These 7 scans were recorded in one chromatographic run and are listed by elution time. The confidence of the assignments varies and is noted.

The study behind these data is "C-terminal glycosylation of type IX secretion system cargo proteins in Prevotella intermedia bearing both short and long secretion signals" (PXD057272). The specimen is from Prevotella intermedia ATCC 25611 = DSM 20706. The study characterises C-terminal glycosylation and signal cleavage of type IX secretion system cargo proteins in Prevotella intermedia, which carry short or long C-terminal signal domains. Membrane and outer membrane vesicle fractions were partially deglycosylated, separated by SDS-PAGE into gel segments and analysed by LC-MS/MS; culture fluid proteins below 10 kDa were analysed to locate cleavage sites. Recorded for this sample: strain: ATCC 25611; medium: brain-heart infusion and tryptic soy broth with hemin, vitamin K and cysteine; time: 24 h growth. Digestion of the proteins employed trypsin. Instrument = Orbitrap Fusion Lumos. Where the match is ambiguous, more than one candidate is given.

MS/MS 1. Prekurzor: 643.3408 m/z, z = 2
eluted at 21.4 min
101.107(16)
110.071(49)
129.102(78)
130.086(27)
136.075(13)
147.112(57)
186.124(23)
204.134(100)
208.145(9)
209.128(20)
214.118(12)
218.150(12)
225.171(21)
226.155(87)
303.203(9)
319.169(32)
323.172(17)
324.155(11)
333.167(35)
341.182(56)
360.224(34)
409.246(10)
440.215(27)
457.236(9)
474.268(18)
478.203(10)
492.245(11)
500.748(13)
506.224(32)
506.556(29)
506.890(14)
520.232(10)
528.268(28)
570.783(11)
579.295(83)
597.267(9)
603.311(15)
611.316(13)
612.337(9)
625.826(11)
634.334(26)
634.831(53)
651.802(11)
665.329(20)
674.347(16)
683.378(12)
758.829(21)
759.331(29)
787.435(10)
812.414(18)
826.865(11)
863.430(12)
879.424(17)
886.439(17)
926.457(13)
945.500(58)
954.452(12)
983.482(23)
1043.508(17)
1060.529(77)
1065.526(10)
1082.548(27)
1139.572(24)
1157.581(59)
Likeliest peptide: KPN[Deamidated]GTLAENGVGK (confidence 99%)
Mods: deamidation on N3 | Stretches of unproven order: G4-T5
Peak assignments:
101.107(16) a1
110.071(49) ?
129.102(78) y1-H2O
130.086(27) y1-NH3
136.075(13) ?
147.112(57) y1
186.124(23) y2-H2O
204.134(100) y2
208.145(9) b2-H2O
209.128(20) b2-NH3
214.118(12) int(GVG)
218.150(12) ?
225.171(21) ?
226.155(87) b2
303.203(9) y3
319.169(32) ?
323.172(17) b3-H2O
324.155(11) b3-NH3
333.167(35) ?
341.182(56) b3
360.224(34) y4
409.246(10) ?
440.215(27) ?
457.236(9) y5-NH3
474.268(18) y5
478.203(10) ?
492.245(11) b10(2+)
500.748(13) ?
506.224(32) ?
506.556(29) ?
506.890(14) ?
520.232(10) ?
528.268(28) ?
570.783(11) y12-NH3(2+)
579.295(83) y12(2+)
597.267(9) ?
603.311(15) y6
611.316(13) ?
612.337(9) b6
625.826(11) ?
634.334(26) precursor-H2O(2+)
634.831(53) precursor-NH3(2+)
651.802(11) ?
665.329(20) ?
674.347(16) y7
683.378(12) b7
758.829(21) ?
759.331(29) ?
787.435(10) y8
812.414(18) b8
826.865(11) ?
863.430(12) ?
879.424(17) ?
886.439(17) ?
926.457(13) b9
945.500(58) y10
954.452(12) ?
983.482(23) b10
1043.508(17) y11-NH3
1060.529(77) y11
1065.526(10) b11-NH3
1082.548(27) b11
1139.572(24) b12
1157.581(59) y12

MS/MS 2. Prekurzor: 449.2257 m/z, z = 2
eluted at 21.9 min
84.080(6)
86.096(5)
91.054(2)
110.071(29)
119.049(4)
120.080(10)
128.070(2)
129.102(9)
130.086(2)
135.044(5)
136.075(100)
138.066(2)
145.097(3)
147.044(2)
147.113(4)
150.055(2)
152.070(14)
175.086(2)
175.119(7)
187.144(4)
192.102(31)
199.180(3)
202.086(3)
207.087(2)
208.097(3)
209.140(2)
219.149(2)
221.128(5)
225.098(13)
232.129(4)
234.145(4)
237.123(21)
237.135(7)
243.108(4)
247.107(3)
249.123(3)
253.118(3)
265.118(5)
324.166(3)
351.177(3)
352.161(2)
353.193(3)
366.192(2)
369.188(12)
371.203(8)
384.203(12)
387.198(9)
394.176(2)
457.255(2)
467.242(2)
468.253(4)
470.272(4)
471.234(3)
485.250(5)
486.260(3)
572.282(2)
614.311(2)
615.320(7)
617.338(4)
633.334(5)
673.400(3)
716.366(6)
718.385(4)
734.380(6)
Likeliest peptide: YTFVH[Oxidation]SK (confidence 70%); else another sequence or form (confidence 30%)
Peak assignments:
84.080(6) imm(K-NH3)
86.096(5) ?
91.054(2) ?
110.071(29) imm(H)
119.049(4) ?
120.080(10) imm(F)
128.070(2) ?
129.102(9) y1-H2O
130.086(2) y1-NH3
135.044(5) ?
136.075(100) imm(Y)
138.066(2) ?
145.097(3) ?
147.044(2) ?
147.113(4) y1
150.055(2) ?
152.070(14) ?
175.086(2) ?
175.119(7) ?
187.144(4) ?
192.102(31) ?
199.180(3) ?
202.086(3) ?
207.087(2) ?
208.097(3) ?
209.140(2) ?
219.149(2) ?
221.128(5) int(TF-CO)
225.098(13) ?
232.129(4) ?
234.145(4) y2
237.123(21) a2
237.135(7) ?
243.108(4) ?
247.107(3) b2-H2O
249.123(3) int(TF)
253.118(3) ?
265.118(5) b2
324.166(3) ?
351.177(3) ?
352.161(2) ?
353.193(3) ?
366.192(2) ?
369.188(12) y3-H2O
371.203(8) ?
384.203(12) ?
387.198(9) y3
394.176(2) b3-H2O
457.255(2) ?
467.242(2) ?
468.253(4) y4-H2O
470.272(4) ?
471.234(3) ?
485.250(5) ?
486.260(3) ?
572.282(2) ?
614.311(2) ?
615.320(7) y5-H2O
617.338(4) ?
633.334(5) y5
673.400(3) ?
716.366(6) y6-H2O
718.385(4) ?
734.380(6) y6

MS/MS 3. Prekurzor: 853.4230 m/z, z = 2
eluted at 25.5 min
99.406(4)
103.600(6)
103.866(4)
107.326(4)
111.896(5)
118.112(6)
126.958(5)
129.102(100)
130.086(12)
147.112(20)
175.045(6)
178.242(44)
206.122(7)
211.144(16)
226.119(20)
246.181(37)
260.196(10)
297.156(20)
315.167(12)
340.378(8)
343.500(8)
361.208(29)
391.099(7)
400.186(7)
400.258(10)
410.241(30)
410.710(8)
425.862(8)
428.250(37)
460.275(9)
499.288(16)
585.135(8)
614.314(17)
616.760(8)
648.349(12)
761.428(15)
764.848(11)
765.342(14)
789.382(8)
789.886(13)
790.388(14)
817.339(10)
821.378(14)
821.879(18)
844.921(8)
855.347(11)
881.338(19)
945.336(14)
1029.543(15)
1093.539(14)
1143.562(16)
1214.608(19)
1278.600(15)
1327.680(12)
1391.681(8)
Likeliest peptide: ADKLAN[Deamidated]GSNQM[Oxidation]VVDVK (confidence 95%)
Mods: deamidation on N6 and oxidation on M11 | Stretches of unproven order: A1-K3, G7-V12
Peak assignments:
99.406(4) ?
103.600(6) ?
103.866(4) ?
107.326(4) ?
111.896(5) ?
118.112(6) ?
126.958(5) ?
129.102(100) y1-H2O
130.086(12) y1-NH3
147.112(20) y1
175.045(6) ?
178.242(44) ?
206.122(7) ?
211.144(16) ?
226.119(20) ?
246.181(37) y2
260.196(10) ?
297.156(20) b3-H2O
315.167(12) b3
340.378(8) ?
343.500(8) ?
361.208(29) y3
391.099(7) ?
400.186(7) ?
400.258(10) a4
410.241(30) b4-H2O
410.710(8) ?
425.862(8) ?
428.250(37) b4
460.275(9) y4
499.288(16) b5
585.135(8) ?
614.314(17) b6
616.760(8) ?
648.349(12) ?
761.428(15) ?
764.848(11) ?
765.342(14) ?
789.382(8) ?
789.886(13) ?
790.388(14) ?
817.339(10) ?
821.378(14) ?
821.879(18) ?
844.921(8) ?
855.347(11) ?
881.338(19) ?
945.336(14) ?
1029.543(15) ?
1093.539(14) ?
1143.562(16) y11-CH4SO
1214.608(19) y12-CH4SO
1278.600(15) y12
1327.680(12) y13-CH4SO
1391.681(8) y13

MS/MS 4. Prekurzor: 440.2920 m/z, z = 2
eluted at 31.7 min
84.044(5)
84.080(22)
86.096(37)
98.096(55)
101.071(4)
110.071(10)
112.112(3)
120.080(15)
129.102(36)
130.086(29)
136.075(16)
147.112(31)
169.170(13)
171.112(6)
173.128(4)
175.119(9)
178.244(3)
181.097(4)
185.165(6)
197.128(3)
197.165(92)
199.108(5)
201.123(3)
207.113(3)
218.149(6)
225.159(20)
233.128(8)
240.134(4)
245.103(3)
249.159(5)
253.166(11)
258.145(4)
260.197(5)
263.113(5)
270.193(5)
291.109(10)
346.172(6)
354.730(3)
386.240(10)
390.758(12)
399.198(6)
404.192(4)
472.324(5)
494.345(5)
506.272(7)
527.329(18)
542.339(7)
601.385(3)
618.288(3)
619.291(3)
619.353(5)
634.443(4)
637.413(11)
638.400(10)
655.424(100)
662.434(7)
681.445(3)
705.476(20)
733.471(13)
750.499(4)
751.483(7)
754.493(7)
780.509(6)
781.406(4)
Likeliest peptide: [Delta:H(2)C(2)]-VVLRPAAK (confidence 25%); else another sequence or form (confidence 75%)
Peak assignments:
84.044(5) ?
84.080(22) imm(K-NH3)
86.096(37) imm(L/I)
98.096(55) a1
101.071(4) ?
110.071(10) ?
112.112(3) ?
120.080(15) ?
129.102(36) y1-H2O
130.086(29) y1-NH3
136.075(16) ?
147.112(31) y1
169.170(13) ?
171.112(6) ?
173.128(4) ?
175.119(9) ?
178.244(3) ?
181.097(4) ?
185.165(6) ?
197.128(3) ?
197.165(92) a2
199.108(5) ?
201.123(3) y2-NH3
207.113(3) ?
218.149(6) y2
225.159(20) b2
233.128(8) ?
240.134(4) int(PAA)
245.103(3) ?
249.159(5) ?
253.166(11) ?
258.145(4) ?
260.197(5) ?
263.113(5) ?
270.193(5) int(LR)
291.109(10) ?
346.172(6) ?
354.730(3) ?
386.240(10) y4
390.758(12) ?
399.198(6) ?
404.192(4) ?
472.324(5) ?
494.345(5) b4
506.272(7) ?
527.329(18) ?
542.339(7) y5
601.385(3) ?
618.288(3) ?
619.291(3) ?
619.353(5) ?
634.443(4) a6
637.413(11) ?
638.400(10) y6-NH3
655.424(100) y6
662.434(7) b6
681.445(3) ?
705.476(20) a7
733.471(13) b7
750.499(4) ?
751.483(7) ?
754.493(7) y7
780.509(6) ?
781.406(4) ?

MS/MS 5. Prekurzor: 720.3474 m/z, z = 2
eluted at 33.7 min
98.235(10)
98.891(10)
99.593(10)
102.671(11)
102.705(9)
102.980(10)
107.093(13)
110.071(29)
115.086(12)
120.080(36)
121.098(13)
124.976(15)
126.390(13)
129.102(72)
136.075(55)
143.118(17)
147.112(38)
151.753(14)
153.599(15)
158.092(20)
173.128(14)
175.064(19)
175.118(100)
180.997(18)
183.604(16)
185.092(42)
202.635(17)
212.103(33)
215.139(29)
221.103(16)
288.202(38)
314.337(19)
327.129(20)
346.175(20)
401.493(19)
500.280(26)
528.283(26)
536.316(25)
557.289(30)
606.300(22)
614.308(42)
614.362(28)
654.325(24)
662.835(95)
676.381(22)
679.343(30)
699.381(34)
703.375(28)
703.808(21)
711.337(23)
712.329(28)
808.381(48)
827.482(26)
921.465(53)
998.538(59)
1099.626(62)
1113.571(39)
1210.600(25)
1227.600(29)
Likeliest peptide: DPNN[Deamidated]GNKYTLFR (confidence 99%)
Mods: deamidation on N4 | From protein: Uncharacterized protein (CUB97_09340, A0A2M8MB08) | Species: Prevotella intermedia | Stretches of unproven order: G5-N6, T9-F11
Peak assignments:
98.235(10) ?
98.891(10) ?
99.593(10) ?
102.671(11) ?
102.705(9) ?
102.980(10) ?
107.093(13) ?
110.071(29) ?
115.086(12) ?
120.080(36) imm(F)
121.098(13) ?
124.976(15) ?
126.390(13) ?
129.102(72) ?
136.075(55) imm(Y)
143.118(17) ?
147.112(38) ?
151.753(14) ?
153.599(15) ?
158.092(20) y1-NH3
173.128(14) ?
175.064(19) ?
175.118(100) y1
180.997(18) ?
183.604(16) ?
185.092(42) a2
202.635(17) ?
212.103(33) int(PN)
215.139(29) int(TL)
221.103(16) ?
288.202(38) ?
314.337(19) ?
327.129(20) b3
346.175(20) ?
401.493(19) ?
500.280(26) ?
528.283(26) ?
536.316(25) y4
557.289(30) y9(2+)
606.300(22) ?
614.308(42) y10(2+)
614.362(28) ?
654.325(24) y11-NH3(2+)
662.835(95) y11(2+)
676.381(22) ?
679.343(30) ?
699.381(34) y5
703.375(28) ?
703.808(21) ?
711.337(23) precursor-H2O(2+)
712.329(28) ?
808.381(48) ?
827.482(26) y6
921.465(53) ?
998.538(59) y8
1099.626(62) ?
1113.571(39) y9
1210.600(25) ?
1227.600(29) y10

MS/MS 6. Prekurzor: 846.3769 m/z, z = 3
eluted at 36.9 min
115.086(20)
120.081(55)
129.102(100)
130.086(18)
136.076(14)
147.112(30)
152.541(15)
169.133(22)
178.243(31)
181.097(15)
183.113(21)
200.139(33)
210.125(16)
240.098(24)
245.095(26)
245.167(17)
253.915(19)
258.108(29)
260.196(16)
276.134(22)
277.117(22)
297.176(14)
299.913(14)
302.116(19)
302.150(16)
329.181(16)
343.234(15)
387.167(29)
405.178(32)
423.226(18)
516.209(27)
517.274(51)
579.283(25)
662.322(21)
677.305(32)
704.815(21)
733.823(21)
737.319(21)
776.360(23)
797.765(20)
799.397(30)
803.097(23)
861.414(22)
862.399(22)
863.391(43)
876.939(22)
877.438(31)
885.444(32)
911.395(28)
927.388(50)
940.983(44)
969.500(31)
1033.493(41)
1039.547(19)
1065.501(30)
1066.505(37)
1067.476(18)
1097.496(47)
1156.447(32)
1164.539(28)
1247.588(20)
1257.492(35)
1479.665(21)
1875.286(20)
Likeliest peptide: AKEQFEQFGPMM[Oxidation]GLSNMGDM[Dioxidation]IK (confidence 20%); else AKEQFEQFGPM[Oxidation]MGLSNMGDM[Dioxidation]IK (confidence 15%); else another sequence or form (confidence 65%)
The peaks do not settle the modification site.
Peak assignments (top candidate):
115.086(20) ?
120.081(55) imm(F)
129.102(100) y1-H2O
130.086(18) y1-NH3
136.076(14) ?
147.112(30) y1
152.541(15) ?
169.133(22) ?
178.243(31) ?
181.097(15) ?
183.113(21) b2-NH3
200.139(33) b2
210.125(16) ?
240.098(24) ?
245.095(26) ?
245.167(17) ?
253.915(19) ?
258.108(29) ?
260.196(16) y2
276.134(22) ?
277.117(22) ?
297.176(14) ?
299.913(14) ?
302.116(19) ?
302.150(16) int(FGP)
329.181(16) b3
343.234(15) ?
387.167(29) int(EQF-H2O)
405.178(32) int(EQF)
423.226(18) y3
516.209(27) ?
517.274(51) ?
579.283(25) ?
662.322(21) ?
677.305(32) ?
704.815(21) ?
733.823(21) ?
737.319(21) ?
776.360(23) ?
797.765(20) ?
799.397(30) ?
803.097(23) ?
861.414(22) b7
862.399(22) ?
863.391(43) ?
876.939(22) ?
877.438(31) ?
885.444(32) ?
911.395(28) ?
927.388(50) y8
940.983(44) ?
969.500(31) ?
1033.493(41) ?
1039.547(19) ?
1065.501(30) b9
1066.505(37) b9 isotope
1067.476(18) ?
1097.496(47) y10
1156.447(32) ?
1164.539(28) ?
1247.588(20) ?
1257.492(35) ?
1479.665(21) ?
1875.286(20) ?

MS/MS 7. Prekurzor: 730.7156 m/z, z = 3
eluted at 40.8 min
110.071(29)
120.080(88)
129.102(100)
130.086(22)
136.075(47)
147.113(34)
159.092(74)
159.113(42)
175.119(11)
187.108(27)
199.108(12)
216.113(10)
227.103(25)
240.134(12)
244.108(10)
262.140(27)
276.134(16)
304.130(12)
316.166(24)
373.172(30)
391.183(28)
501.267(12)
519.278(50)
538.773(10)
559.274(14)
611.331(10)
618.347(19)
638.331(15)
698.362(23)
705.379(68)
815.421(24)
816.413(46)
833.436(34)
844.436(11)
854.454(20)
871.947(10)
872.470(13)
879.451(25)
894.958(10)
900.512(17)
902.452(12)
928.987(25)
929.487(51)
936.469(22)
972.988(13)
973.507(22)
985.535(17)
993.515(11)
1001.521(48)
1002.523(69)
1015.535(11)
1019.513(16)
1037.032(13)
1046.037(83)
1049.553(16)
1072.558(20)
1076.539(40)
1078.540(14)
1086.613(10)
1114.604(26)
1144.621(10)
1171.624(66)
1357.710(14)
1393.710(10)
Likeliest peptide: VSFVAH[Carbamidomethyl]VGFLGWQSVKEDK (confidence 70%); else another sequence or form (confidence 30%)
Peak assignments:
110.071(29) imm(H)
120.080(88) imm(F)
129.102(100) y1-H2O
130.086(22) y1-NH3
136.075(47) ?
147.113(34) y1
159.092(74) imm(W)
159.113(42) a2
175.119(11) ?
187.108(27) b2
199.108(12) ?
216.113(10) int(GW-CO)
227.103(25) ?
240.134(12) ?
244.108(10) int(GW)
262.140(27) y2
276.134(16) ?
304.130(12) ?
316.166(24) b3-H2O
373.172(30) y3-H2O
391.183(28) y3
501.267(12) b9(2+)
519.278(50) y4
538.773(10) y9(2+)
559.274(14) ?
611.331(10) ?
618.347(19) y5
638.331(15) ?
698.362(23) b6
705.379(68) y6
815.421(24) y7-H2O
816.413(46) y7-NH3
833.436(34) y7
844.436(11) ?
854.454(20) b8
871.947(10) ?
872.470(13) ?
879.451(25) y15(2+)
894.958(10) ?
900.512(17) ?
902.452(12) ?
928.987(25) y16(2+)
929.487(51) y16(2+) isotope
936.469(22) ?
972.988(13) ?
973.507(22) ?
985.535(17) ?
993.515(11) y17-H2O(2+)
1001.521(48) b9
1002.523(69) y17(2+)
1015.535(11) ?
1019.513(16) y8
1037.032(13) y18-H2O(2+)
1046.037(83) y18(2+)
1049.553(16) ?
1072.558(20) ?
1076.539(40) y9
1078.540(14) ?
1086.613(10) a10
1114.604(26) b10
1144.621(10) ?
1171.624(66) b11
1357.710(14) b12
1393.710(10) y12